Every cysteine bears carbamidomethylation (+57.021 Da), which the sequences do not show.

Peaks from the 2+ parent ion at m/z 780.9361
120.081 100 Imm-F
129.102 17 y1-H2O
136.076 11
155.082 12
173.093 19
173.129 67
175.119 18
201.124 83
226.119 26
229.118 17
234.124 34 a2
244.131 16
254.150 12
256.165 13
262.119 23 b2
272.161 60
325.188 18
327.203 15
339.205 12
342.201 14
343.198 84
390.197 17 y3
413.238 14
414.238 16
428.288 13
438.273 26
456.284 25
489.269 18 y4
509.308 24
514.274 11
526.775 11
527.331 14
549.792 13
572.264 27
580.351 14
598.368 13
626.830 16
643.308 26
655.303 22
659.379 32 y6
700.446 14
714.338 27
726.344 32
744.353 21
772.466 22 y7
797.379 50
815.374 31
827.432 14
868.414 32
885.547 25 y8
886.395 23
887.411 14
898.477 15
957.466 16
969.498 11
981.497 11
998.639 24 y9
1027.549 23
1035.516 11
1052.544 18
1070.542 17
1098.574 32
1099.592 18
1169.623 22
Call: NFDSVILLGIVNEK (confidence 99%)
Elemental formula: C71H117N17O22
Theoretical neutral mass: 1559.8559 Da
Precursor mass error: +1.1 ppm
Matched intensity: 20%
Bond coverage: 7 of 13
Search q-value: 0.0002
From protein: DUF4250 domain-containing protein (VC_1707, Q9KRD5)
Location: 9-22
Measured neutral mass: 1559.858 Da

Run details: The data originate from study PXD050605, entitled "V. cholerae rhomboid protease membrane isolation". Sample species: Vibrio cholerae O1 biovar El Tor str. N16961. Membrane fractions of Vibrio cholerae wild type, a glpG deletion mutant and an rssP insertion mutant were compared by label-free proteomics. The aim was to find proteins that need the rhomboid proteases GlpG or RssP for membrane localization. Sample conditions: strain: N16961; material: membrane fraction; fraction: gel band 10. The proteins underwent trypsin digestion. Spectra were acquired on Orbitrap Fusion Lumos.